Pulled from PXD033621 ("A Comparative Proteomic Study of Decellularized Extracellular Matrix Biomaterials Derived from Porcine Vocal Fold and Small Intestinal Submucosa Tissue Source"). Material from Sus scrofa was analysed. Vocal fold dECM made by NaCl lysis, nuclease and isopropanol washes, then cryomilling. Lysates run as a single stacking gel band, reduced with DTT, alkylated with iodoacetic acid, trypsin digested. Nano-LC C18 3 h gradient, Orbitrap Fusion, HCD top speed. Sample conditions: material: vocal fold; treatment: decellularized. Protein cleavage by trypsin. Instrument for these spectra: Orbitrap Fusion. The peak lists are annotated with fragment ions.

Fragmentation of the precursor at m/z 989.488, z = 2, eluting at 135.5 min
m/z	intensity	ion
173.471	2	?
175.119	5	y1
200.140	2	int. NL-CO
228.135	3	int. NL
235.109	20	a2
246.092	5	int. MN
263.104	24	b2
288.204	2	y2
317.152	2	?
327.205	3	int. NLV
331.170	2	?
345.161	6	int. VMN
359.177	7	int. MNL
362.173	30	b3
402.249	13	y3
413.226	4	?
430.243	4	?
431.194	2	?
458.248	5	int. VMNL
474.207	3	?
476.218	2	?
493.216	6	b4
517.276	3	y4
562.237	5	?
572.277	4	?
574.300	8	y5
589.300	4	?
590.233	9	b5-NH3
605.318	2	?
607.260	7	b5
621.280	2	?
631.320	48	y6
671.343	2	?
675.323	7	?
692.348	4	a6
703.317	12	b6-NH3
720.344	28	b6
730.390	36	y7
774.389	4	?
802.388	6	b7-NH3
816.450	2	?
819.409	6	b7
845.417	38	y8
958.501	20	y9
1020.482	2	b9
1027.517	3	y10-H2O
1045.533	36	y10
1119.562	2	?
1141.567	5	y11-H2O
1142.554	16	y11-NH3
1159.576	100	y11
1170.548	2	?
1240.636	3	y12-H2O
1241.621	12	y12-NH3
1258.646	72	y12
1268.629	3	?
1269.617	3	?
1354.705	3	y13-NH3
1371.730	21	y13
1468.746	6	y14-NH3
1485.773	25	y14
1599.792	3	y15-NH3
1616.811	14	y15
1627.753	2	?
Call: DFVMNLVNSLDVGGDNIR
Probability correct: 99%
PTMs: none | Intensity explained: 91% | Cleavages seen: 16 of 17 | Measured neutral mass: 1976.961 Da | Order not shown by the fragments: D1-F2